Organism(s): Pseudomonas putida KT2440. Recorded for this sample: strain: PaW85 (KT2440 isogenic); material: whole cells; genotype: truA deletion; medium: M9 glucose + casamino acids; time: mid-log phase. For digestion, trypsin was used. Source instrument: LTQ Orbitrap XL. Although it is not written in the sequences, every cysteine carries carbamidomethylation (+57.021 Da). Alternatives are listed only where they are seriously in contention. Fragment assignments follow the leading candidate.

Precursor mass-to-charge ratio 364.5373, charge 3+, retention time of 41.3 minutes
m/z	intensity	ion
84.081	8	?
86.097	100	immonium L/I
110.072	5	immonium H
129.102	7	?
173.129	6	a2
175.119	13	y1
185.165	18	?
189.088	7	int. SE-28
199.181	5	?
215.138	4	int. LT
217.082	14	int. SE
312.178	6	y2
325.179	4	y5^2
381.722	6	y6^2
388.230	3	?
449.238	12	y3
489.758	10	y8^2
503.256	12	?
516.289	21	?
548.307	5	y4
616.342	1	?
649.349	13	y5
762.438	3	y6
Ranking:
* LSELTVHHR [0.99]
Precursor error: +1.6 ppm | Explained intensity: 74% | Bond coverage: 7 of 8 | Protein match: Putative HNH nuclease YajD (yajD, Q88E82) | Protein positions: 52-60 | Organism: Pseudomonas putida | Residues the ladder does not order: S2-E3